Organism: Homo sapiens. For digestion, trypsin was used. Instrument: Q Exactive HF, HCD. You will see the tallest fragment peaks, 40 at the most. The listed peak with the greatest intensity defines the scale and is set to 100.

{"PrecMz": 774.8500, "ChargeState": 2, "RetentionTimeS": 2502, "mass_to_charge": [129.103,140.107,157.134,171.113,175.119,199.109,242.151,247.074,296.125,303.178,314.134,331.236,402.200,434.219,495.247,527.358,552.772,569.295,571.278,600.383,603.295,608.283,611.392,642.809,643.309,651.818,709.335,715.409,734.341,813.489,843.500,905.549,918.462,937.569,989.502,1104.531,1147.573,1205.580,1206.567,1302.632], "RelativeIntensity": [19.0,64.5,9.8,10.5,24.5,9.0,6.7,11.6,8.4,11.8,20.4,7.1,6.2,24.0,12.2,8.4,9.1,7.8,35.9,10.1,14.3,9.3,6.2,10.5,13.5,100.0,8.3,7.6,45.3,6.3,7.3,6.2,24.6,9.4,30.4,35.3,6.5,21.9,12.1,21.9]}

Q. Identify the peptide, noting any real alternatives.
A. MDPTDAK[Propionyl]YHMQR (90%)

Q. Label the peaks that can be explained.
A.
int. PT-28	171.113
y1	175.119
int. PT	199.109
b2	247.074
int. DPT-18	296.125
y2	303.178
int. DPT	314.134
y3	434.219
y7^2+	495.247
y8^2+	552.772
int. PTDAK[Propionyl]	569.295
y4	571.278
y9^2+	603.295
y10-18^2+	642.809
y10-17^2+	643.309
y10^2+	651.818
y11^2+	709.335
y5	734.341
y6	918.462
y7	989.502
y8	1104.531
y9	1205.580
y10	1302.632

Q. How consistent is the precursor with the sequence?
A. Calculated m/z 774.8503 implies an error of -0.4 ppm.

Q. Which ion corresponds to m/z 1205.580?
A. For m/z 1205.580, the assignment is y9: the last 9 residues (TDAKYHMQR), charge 1+.